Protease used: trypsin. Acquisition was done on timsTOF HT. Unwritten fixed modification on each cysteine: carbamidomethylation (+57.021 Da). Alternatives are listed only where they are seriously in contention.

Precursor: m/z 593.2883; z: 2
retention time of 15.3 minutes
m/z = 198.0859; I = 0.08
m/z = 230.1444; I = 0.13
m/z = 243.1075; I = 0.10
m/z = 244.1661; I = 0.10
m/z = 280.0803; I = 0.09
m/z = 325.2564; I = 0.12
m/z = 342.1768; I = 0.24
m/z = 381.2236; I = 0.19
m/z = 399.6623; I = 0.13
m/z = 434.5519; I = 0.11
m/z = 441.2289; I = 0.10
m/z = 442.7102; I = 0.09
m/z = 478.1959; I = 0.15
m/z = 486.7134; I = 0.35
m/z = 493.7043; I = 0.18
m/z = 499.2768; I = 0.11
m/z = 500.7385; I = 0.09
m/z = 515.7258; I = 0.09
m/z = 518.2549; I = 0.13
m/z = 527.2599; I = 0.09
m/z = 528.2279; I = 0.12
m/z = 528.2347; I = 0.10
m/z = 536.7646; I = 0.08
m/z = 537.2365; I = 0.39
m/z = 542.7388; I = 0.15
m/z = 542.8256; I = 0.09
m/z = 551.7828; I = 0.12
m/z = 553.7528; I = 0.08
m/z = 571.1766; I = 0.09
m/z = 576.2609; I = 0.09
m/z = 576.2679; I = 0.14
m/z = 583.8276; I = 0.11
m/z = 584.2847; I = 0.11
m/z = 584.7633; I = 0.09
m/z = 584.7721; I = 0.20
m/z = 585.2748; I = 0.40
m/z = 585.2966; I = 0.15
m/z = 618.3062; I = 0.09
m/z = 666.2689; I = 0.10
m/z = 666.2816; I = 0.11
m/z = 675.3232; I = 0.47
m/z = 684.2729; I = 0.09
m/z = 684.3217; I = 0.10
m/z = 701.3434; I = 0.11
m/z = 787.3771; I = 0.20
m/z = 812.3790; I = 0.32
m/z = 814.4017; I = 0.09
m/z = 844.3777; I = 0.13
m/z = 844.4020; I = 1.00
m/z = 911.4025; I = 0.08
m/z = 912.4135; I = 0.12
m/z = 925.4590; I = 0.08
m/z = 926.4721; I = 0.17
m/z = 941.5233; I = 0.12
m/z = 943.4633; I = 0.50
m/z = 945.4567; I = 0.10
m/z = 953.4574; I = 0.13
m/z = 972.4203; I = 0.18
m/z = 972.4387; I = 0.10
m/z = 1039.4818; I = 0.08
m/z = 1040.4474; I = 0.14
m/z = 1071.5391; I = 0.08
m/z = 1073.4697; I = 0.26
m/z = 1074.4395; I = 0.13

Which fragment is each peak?
381.2236 -> y(3) +PHK | 787.3771 -> y(7) | 844.4020 -> y(8) +G | 943.4633 -> y(9) +V | 1071.5391 -> y(10) +Q | 243.1075 -> b(2) +NQ | 342.1768 -> b(3) +V | 1039.4818 -> b(10) | 925.4590 -> y(9)-H2O | 527.2599 -> y(10)-H2O 2+ | 584.2847 -> precursor-H2O 2+ | 584.7721 -> precursor-NH3 2+

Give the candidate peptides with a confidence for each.
NQVGSSTMPHK (near certain)

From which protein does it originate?
Adenylosuccinate lyase (NEF87_003996, A0ABY6HW12), residues 279 to 289.